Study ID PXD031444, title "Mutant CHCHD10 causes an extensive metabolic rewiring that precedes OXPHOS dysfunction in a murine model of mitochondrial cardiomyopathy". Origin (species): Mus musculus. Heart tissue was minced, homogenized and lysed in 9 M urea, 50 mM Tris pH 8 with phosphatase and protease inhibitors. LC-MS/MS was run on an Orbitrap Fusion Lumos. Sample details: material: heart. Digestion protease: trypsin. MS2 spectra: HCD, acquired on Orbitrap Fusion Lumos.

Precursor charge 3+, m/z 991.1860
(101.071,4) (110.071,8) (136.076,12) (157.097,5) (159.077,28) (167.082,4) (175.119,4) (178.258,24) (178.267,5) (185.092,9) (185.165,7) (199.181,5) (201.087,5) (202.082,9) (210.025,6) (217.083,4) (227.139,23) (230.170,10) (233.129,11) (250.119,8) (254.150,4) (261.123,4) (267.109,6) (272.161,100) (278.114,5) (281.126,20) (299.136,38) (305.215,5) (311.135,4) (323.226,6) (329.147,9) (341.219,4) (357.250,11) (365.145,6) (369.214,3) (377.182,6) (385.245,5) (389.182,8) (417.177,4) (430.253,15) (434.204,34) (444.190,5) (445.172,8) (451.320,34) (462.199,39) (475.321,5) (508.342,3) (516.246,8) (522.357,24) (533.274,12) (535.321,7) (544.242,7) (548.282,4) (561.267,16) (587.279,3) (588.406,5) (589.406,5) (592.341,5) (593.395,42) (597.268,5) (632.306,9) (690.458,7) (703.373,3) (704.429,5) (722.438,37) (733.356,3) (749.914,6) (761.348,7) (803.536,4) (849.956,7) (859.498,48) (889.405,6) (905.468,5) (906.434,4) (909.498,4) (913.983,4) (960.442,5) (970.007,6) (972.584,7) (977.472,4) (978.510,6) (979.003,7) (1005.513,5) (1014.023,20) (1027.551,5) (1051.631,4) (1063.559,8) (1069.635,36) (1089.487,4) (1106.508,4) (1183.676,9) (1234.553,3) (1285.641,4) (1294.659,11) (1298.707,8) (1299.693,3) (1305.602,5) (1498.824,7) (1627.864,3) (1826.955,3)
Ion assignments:
| m/z | ion |
|---|---|
| 101.071 | immonium Q |
| 110.071 | immonium H |
| 136.076 | immonium Y |
| 157.097 | PS-CO internal |
| 159.077 | b2 |
| 167.082 | PS-H2O internal |
| 185.092 | PS internal |
| 201.087 | AE internal |
| 202.082 | SN internal |
| 217.083 | ES internal |
| 250.119 | NY-CO internal |
| 254.150 | b3-H2O |
| 267.109 | HE internal |
| 272.161 | b3 |
| 278.114 | NY internal |
| 281.126 | PSN-H2O internal |
| 299.136 | PSN internal |
| 305.215 | whole tag |
| 311.135 | AEQ-H2O internal |
| 329.147 | AEQ internal |
| 357.250 | a4 |
| 365.145 | SNY internal |
| 377.182 | NYV internal |
| 385.245 | b4 |
| 430.253 | y5^2 |
| 451.320 | y1 |
| 462.199 | PSNY internal |
| 522.357 | y2 |
| 535.321 | y7^2 |
| 548.282 | PLHEA internal |
| 561.267 | PSNYV internal |
| 592.341 | y8^2 |
| 593.395 | y3 |
| 632.306 | PSNYVA internal |
| 704.429 | y4-H2O |
| 722.438 | y4 |
| 749.914 | y11^2 |
| 849.956 | y13^2 |
| 859.498 | y5 |
| 905.468 | y14-NH3^2 |
| 913.983 | y14^2 |
| 972.584 | y6 |
| 978.510 | y15^2 |
| 979.003 | y15^2 13C |
| 1005.513 | y16-NH3^2 |
| 1014.023 | y16^2 |
| 1051.631 | y7-H2O |
| 1063.559 | y17^2 |
| 1069.635 | y7 |
| 1183.676 | y8 |
| 1285.641 | y21-NH3^2 |
| 1298.707 | y9 |
| 1498.824 | y11 |
| 1627.864 | y12 |
| 1826.955 | y14 |
Peptide call: TGLIPSNYVAEQAESIDNPLHEAAK(tmtpro) (firm)
Formula: C124[13C]7H208N32[15N]2O44; Monoisotopic mass: 2970.5259 Da; Precursor error: +3.4 ppm; Cleavages seen: 19 of 24; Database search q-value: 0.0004; Protein: Osteoclast-stimulating factor 1 (Ostf1, Q62422); Location: 58-82; Taxon: Mus musculus; Stretches of unproven order: T1-G2, P5-Y8, S15-I16